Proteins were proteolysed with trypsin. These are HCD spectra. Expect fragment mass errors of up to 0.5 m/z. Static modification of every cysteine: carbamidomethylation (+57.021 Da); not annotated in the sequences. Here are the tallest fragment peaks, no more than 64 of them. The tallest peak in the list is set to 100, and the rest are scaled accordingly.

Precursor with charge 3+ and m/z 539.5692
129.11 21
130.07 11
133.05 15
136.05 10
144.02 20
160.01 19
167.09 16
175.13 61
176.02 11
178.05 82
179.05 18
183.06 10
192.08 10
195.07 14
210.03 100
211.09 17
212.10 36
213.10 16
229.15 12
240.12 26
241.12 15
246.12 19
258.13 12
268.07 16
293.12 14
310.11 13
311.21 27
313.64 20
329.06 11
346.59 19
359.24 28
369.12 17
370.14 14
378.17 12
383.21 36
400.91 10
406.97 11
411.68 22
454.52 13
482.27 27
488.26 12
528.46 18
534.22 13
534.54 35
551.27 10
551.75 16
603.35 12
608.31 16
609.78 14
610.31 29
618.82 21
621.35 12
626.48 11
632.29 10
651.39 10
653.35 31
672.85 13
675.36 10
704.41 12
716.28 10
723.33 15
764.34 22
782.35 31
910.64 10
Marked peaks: [(378.17, "y(3)+"), (653.35, "y(5)+"), (782.35, "y(6)+"), (534.54, "y(9)++"), (258.13, "b(2)+"), (621.35, "b(5)+"), (311.21, "b(5)++"), (129.11, "y(1)-H2O+"), (240.12, "b(2)-H2O+"), (603.35, "b(5)-H2O+"), (136.05, "immonium Y")]
Leading candidate: KEYEATLEDCCAK (secure)
PTMs: only the fixed ones
Elemental formula: C66H105N17O26S2
Calculated monoisotopic mass: 1615.6858 Da
Precursor error: -0.0 ppm
Bond coverage: 6 of 12
Peptide ends: one end was not made by the enzyme